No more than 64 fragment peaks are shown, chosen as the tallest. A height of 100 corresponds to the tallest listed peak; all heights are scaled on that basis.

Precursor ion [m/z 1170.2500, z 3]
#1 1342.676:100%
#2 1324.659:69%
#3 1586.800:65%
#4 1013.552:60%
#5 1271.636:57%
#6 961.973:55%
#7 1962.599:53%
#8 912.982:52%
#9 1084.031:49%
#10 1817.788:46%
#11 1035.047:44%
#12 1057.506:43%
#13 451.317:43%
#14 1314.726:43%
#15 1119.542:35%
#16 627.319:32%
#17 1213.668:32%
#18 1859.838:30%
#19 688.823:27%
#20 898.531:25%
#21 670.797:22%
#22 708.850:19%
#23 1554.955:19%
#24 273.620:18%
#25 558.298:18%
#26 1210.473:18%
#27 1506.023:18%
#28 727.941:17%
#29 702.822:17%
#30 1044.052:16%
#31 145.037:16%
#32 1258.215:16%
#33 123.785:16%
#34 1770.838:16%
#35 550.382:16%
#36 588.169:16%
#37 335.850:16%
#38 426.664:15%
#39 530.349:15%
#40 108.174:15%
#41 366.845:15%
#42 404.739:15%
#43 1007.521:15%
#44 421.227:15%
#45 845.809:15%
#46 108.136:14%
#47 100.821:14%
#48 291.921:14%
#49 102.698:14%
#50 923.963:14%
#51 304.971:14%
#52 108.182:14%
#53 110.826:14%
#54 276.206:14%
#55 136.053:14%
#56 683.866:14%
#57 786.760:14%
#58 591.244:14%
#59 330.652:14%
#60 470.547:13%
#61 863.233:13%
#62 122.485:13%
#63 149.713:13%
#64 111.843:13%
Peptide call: no confident match
Neutral mass: 3507.728 Da

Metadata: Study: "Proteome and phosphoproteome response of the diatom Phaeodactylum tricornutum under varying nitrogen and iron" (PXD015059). Species of origin: Phaeodactylum tricornutum. Sample details: material: cells; fraction: fraction 2. For these measurements the instrument was LTQ Orbitrap Velos.